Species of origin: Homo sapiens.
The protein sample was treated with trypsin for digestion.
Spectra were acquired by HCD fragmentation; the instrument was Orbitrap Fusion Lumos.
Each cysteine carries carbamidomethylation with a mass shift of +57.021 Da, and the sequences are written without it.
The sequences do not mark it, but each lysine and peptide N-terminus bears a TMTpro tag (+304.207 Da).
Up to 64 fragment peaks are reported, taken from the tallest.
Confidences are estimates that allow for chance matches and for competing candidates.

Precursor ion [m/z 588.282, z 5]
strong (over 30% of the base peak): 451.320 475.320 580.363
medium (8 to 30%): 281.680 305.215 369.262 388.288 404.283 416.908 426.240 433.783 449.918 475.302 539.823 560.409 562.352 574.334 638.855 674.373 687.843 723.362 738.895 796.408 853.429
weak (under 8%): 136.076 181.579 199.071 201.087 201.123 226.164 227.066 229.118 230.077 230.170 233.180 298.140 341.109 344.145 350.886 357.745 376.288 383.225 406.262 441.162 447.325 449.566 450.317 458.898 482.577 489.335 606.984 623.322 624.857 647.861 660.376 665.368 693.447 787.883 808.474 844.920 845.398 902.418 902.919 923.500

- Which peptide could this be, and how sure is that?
  KET[+79.9663]ES[+79.9663]EAEDNLDDLEK
Estimated confidence: secure
Runners-up: none in contention

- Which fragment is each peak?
  451.320,y1
226.164,y1++
580.363,y2
693.447,y3
808.474,y4
923.500,y5
369.262,b1++
433.783,b2++
562.352,y2-H2O
281.680,y2-H2O++
475.302,b3-H3PO4++
539.823,b4-H3PO4++
623.322,b5-H3PO4++
687.843,b6-H3PO4++
723.362,b7-H3PO4++
787.883,b8-H3PO4++
845.398,b9-H3PO4++
902.418,b10-H3PO4++
344.145,int LDD
305.215,intact tag
902.919,b10-H3PO4++ isotope

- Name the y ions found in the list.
  y1, y2, y3, y4 and y5.

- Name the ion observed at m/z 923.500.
  The m/z 923.500 peak is y5, meaning the last 5 residues (DDLEK), charge 1+.

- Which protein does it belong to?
  Serine/arginine repetitive matrix protein 1 (SRRM1, Q8IYB3), residues 870 to 885.